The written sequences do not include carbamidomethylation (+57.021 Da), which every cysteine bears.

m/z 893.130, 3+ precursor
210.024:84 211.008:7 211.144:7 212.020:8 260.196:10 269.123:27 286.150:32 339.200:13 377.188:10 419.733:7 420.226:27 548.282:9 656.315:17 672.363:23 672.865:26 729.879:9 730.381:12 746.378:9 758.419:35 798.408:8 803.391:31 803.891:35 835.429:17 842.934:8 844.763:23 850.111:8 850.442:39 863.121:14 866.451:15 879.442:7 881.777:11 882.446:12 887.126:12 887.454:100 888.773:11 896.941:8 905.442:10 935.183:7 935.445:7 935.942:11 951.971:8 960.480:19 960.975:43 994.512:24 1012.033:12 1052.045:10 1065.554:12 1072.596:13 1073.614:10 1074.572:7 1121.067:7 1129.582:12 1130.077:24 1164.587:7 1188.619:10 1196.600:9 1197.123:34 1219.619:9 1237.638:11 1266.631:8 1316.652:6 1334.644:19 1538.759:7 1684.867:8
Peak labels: y2+ = 260.196 | y3+ = 420.226 | y4+ = 548.282 | y6+ = 758.419 | y8+ = 1072.596 | y10++ = 672.363 | y11++ = 729.879 | y19++ = 1196.600 | y20+++ = 850.111 | b2+ = 286.150 | b5+ = 656.315 | b6++ = 377.188 | b7+ = 866.451 | b8+ = 994.512 | b10+ = 1219.619 | b11+ = 1334.644 | b13++ = 803.391 | b15++ = 960.480 | b17++ = 1065.554 | b18++ = 1129.582 | b2-NH3+ = 269.123 | b15-NH3++ = 951.971 | b18-NH3++ = 1121.067 | precursor-H2O+++ = 887.126 | precursor-NH3+++ = 887.454 | int(PL) = 211.144 | int(PLQ) = 339.200 | y10++ iso1 = 672.865 | y11++ iso1 = 730.381 | b13++ iso1 = 803.891 | b15++ iso1 = 960.975 | b18++ iso1 = 1130.077
Call: ERPLCPLQPQN[Deamidated]RDWKPLQCLK
Confidence: 0.98
PTMs: deamidation on N11
Bonds covered: 13 of 20
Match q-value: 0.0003
Neutral mass: 2676.368 Da
Order taken from the database: P3-C5, P9-Q10, R12-D13, W14-K15, P16-L17, L20-K21

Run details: Organisms in this study: Homo sapiens and Mus musculus. The peptides result from digestion with trypsin. The mass spectrometer used for acquisition was Q Exactive.